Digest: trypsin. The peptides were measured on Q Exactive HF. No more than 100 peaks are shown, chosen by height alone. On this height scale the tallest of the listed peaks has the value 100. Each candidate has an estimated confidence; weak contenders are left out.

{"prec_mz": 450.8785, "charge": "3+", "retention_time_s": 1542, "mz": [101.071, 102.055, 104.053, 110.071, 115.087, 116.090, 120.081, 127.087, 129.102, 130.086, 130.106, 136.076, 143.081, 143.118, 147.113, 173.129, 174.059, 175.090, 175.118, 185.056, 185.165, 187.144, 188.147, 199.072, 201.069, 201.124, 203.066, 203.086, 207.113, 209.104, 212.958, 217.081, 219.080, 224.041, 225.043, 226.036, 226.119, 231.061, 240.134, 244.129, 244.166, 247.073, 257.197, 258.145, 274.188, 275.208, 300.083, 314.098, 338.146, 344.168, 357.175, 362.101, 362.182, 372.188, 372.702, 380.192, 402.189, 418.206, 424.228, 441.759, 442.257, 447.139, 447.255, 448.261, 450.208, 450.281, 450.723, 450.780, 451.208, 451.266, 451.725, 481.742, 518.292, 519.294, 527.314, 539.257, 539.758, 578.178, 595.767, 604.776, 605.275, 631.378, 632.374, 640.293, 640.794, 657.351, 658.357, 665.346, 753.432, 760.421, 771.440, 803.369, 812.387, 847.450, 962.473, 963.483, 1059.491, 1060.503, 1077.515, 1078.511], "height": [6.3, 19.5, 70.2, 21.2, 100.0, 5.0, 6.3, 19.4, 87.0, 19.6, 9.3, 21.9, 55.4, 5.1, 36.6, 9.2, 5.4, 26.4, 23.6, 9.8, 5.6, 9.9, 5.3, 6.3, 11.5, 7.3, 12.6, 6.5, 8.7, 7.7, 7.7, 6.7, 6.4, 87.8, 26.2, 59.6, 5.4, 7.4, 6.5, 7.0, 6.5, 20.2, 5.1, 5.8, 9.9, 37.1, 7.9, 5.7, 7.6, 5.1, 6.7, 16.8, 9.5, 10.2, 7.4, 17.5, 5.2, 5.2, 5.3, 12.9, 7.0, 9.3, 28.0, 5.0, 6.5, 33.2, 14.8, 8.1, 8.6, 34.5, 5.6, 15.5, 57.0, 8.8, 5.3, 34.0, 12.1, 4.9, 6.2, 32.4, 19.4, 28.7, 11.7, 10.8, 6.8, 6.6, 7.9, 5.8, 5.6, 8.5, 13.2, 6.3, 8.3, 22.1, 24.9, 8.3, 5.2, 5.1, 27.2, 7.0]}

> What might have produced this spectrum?
AAMDDSEIAGDKK - very strong, 99%

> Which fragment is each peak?
  102.06 immonium E
  104.05 immonium M
  115.09 a2
  116.09 a2 M+1
  129.10 y1-H2O
  130.09 y1-NH3
  130.11 y1-H2O M+1
  143.08 b2
  147.11 y1
  175.09 int AM-CO
  185.06 int DS-H2O
  199.07 int SE-H2O
  203.07 int DS
  203.09 int AM
  217.08 int SE
  219.08 int MD-CO
  231.06 int DD
  244.13 int DK
  247.07 int MD
  257.20 y2-H2O
  275.21 y2
  357.18 int IAGD
  362.10 int MDD
  372.19 int AGDK
  424.23 y8++
  447.14 int DDSE
  447.26 y4
  448.26 y4 M+1
  481.74 y9++
  518.29 y5
  519.29 y5 M+1
  539.26 y10++
  539.76 y10++ M+1
  595.77 y11-H2O++
  604.78 y11++
  605.28 y11++ M+1
  631.38 y6
  640.29 y12++
  640.79 y12++ M+1
  760.42 y7
  847.45 y8
  962.47 y9
  963.48 y9 M+1
  1059.49 y10-H2O
  1060.50 y10-H2O M+1
  1077.52 y10
  1078.51 y10 M+1